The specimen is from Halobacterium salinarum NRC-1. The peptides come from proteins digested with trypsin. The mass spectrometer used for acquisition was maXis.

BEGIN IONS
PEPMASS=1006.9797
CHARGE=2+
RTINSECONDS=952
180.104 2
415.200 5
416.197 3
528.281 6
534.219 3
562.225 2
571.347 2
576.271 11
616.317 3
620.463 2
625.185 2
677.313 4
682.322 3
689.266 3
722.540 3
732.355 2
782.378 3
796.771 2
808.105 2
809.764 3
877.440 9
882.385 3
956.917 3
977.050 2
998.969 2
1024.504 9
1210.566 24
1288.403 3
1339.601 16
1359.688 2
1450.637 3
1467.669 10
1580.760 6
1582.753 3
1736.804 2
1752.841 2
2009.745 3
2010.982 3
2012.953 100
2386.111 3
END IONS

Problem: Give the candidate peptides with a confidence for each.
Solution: LM[+15.9949]TAIQEGEFSITGQSER - 99%

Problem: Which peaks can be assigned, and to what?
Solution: 415.20: b4-H2O, 528.28: b5-H2O, 576.27: y5, 677.31: y6, 782.38: y14-NH3²⁺, 877.44: y8, 1024.50: y9, 1210.57: y11, 1339.60: y12, 1450.64: y13-NH3, 1467.67: y13, 1580.76: y14, 1752.84: y16, 2012.95: precursor